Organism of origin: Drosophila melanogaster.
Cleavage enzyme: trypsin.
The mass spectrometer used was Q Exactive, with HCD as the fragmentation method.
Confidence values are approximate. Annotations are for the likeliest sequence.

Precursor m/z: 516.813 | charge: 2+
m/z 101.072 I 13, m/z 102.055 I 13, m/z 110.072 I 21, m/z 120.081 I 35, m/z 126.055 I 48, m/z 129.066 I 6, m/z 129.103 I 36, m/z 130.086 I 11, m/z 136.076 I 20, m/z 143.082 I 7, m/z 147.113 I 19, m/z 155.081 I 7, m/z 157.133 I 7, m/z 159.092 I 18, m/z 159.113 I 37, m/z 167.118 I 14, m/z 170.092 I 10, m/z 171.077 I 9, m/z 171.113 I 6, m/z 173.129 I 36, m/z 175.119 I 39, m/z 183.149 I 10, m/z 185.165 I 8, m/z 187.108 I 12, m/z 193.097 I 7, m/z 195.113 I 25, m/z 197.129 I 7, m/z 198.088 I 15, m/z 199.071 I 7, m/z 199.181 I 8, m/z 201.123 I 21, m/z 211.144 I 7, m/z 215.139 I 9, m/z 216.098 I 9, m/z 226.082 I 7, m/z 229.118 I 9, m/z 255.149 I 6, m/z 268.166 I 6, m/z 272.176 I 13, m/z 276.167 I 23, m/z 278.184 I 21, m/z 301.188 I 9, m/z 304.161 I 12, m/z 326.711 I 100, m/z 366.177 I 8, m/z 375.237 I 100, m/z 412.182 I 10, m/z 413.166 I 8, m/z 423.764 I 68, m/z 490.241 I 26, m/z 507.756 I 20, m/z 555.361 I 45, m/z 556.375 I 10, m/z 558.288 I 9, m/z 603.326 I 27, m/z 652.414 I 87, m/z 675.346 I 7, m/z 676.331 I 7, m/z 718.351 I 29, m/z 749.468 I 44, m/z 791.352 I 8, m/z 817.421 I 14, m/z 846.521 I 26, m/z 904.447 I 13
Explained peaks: {"326.711": "y6++", "375.237": "y7++", "652.414": "y6+", "423.764": "y8++", "555.361": "y5+", "749.468": "y7+", "175.119": "y1+", "159.113": "a2+", "846.521": "y8+", "195.113": "int. PP", "278.184": "y5++", "167.118": "int. PP-CO", "187.108": "b2+", "183.149": "int. PI-CO", "211.144": "int. PI", "197.129": "int. VP", "171.113": "int. LG"}
Rank 1: SVPPPPILGR
Assignment confidence: almost certain
Mods: none
Elemental formula: C48H81N13O12
Calculated mass: 1031.6128 Da
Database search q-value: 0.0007
Source protein: U1 small nuclear ribonucleoprotein 70 kDa (snRNP-U1-70K, P17133)
Observed mass: 1031.611 Da
Specificity: one end was not made by the enzyme
Order not fixed by the main ion series: S1-V2, P6-G9